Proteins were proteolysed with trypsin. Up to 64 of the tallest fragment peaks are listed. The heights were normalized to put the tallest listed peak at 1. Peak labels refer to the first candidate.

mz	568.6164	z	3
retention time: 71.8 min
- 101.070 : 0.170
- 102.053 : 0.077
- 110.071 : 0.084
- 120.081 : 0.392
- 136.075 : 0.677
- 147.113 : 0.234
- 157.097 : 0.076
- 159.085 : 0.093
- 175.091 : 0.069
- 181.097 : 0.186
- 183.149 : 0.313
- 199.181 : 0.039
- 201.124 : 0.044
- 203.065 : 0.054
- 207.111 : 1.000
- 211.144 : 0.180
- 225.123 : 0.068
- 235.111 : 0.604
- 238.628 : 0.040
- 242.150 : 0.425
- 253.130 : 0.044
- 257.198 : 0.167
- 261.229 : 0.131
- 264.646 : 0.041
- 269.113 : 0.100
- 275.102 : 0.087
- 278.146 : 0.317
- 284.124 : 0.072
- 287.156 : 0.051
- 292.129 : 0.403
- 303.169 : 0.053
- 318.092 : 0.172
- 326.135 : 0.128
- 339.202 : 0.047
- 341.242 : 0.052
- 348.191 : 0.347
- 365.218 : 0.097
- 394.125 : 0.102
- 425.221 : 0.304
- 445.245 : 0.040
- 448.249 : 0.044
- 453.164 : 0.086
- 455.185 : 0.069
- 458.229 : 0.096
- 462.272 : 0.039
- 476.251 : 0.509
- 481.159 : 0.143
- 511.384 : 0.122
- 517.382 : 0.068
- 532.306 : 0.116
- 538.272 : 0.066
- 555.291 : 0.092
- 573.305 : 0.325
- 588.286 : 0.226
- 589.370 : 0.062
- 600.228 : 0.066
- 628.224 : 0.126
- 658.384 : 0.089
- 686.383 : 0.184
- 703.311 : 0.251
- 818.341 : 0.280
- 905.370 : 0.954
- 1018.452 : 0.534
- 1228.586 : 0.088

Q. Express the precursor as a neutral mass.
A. 1702.827 Da, i.e. (m/z − 1.00728) × 3.

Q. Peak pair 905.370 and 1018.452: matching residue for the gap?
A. The step is 113.082; leucine or isoleucine (L/I) has residue mass 113.084 and matches it.

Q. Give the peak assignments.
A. 147.113: y1 +K | 425.221: y3 +FM | 588.286: y4 +Y | 703.311: y5 +D | 818.341: y6 +D | 905.370: y7 +S | 1018.452: y8 +L | 1228.586: y10 +PL | 235.111: b2 +SF | 348.191: b3 +L | 476.251: b4 +Q | 573.305: b5 +P | 686.383: b6 +L | 555.291: b5-H2O | 207.111: a2 | 183.149: int PL-CO | 201.124: int LS | 203.065: int SD | 211.144: int PL | 242.150: int LQ | 318.092: int SDD | 339.202: int LQP | 394.125: int DDY | 481.159: int SDDY | 101.070: imm Q | 120.081: imm F | 136.075: imm Y

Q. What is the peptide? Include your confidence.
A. SFLQPLLSDDYFMK
Match confidence: confident, 99%
Other candidates: none close